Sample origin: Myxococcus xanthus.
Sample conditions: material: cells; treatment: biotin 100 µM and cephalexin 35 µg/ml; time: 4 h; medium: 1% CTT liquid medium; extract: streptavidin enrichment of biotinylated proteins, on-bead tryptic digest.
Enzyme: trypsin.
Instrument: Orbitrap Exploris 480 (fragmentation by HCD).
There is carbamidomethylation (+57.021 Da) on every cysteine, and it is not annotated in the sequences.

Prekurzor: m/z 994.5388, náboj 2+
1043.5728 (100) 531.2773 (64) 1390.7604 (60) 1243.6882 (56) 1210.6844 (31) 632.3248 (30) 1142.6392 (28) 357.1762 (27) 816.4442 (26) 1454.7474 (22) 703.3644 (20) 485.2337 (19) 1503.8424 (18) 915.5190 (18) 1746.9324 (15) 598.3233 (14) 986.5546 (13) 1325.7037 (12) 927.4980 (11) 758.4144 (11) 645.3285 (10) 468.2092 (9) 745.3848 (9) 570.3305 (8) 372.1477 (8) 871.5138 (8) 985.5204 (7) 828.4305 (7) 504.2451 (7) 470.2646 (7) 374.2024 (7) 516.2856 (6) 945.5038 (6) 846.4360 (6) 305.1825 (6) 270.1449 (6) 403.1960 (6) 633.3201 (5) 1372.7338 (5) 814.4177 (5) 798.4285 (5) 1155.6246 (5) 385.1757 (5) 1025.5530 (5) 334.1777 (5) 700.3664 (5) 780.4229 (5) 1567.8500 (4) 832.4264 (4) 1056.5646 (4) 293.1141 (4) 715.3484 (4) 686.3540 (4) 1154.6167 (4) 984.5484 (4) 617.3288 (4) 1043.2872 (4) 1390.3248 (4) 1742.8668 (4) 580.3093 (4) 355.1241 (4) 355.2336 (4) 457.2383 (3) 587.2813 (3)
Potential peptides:
1) LQDQLFTVGAVLATPEGTK: confident, 99%
Intensity explained: 73% | Backbone bonds with an ion: 14 of 18 | Observed mass: 1987.063 Da | Residues whose order the peaks leave open: L1-Q2, P15-E16, G17-K19
Assignments:
m/z 270.1449: int ATP
m/z 305.1825: y3
m/z 355.2336: int AVLA
m/z 357.1762: b3
m/z 457.2383: a4
m/z 468.2092: b4-NH3
m/z 485.2337: b4
m/z 504.2451: int DQLF
m/z 531.2773: y5
m/z 580.3093: b5-H2O
m/z 598.3233: b5
m/z 632.3248: y6
m/z 703.3644: y7
m/z 745.3848: b6
m/z 798.4285: y8-H2O
m/z 816.4442: y8
m/z 828.4305: b7-H2O
m/z 846.4360: b7
m/z 915.5190: y9
m/z 927.4980: b8-H2O
m/z 945.5038: b8
m/z 986.5546: y10
m/z 1025.5530: y11-H2O
m/z 1043.5728: y11
m/z 1142.6392: y12
m/z 1154.6167: b11-H2O
m/z 1155.6246: b11-H2O iso1
m/z 1243.6882: y13
m/z 1372.7338: y14-H2O
m/z 1390.7604: y14
m/z 1503.8424: y15
m/z 1746.9324: y17